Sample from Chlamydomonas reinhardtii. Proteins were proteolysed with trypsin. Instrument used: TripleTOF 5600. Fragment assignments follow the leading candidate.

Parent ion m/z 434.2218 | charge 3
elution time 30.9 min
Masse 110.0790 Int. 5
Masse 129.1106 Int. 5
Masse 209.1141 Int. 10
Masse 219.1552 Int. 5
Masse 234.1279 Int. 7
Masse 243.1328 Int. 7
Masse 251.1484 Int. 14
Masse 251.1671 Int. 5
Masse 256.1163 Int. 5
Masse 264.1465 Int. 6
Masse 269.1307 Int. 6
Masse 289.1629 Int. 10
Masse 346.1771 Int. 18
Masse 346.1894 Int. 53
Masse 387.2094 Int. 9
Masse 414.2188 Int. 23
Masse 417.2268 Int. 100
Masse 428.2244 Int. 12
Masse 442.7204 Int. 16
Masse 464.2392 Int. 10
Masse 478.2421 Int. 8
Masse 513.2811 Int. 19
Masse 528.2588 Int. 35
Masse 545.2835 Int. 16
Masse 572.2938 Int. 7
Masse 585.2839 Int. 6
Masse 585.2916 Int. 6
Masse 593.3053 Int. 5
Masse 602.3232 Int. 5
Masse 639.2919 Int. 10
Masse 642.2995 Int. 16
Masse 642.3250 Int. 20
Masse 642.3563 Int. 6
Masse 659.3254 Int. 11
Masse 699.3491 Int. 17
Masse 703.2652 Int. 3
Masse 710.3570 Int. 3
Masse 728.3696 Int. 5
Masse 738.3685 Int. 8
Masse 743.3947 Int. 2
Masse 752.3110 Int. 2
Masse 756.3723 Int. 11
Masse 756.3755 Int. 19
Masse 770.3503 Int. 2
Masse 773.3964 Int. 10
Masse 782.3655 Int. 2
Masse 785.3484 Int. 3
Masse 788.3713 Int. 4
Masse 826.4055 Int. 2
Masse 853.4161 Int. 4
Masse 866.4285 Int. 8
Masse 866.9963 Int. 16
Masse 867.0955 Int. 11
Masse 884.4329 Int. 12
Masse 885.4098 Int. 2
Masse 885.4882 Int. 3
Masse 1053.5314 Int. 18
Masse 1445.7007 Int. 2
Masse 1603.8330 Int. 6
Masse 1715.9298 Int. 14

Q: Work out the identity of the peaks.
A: 289.1629 -> y2 +NR, 346.1894 -> y3 +G, 417.2268 -> y4 +A, 209.1141 -> y4 2+, 545.2835 -> y5 +Q, 659.3254 -> y7 +GG, 788.3713 -> y8 +E, 251.1484 -> b2 +LH, 414.2188 -> b3 +Y, 513.2811 -> b4 +V, 642.3250 -> b5 +E, 699.3491 -> b6 +G, 756.3723 -> b7 +G, 884.4329 -> b8 +Q, 442.7204 -> b8 2+, 478.2421 -> b9 2+ +A, 528.2588 -> y5-NH3, 585.2839 -> y6-NH3, 642.2995 -> y7-NH3, 770.3503 -> y8-H2O, 738.3685 -> b7-H2O, 866.4285 -> b8-H2O, 428.2244 -> prec-H2O 3+

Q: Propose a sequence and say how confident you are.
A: LHYVEGGQAGNR - very high

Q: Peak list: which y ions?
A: y2, y3, y4, y5, y7 and y8.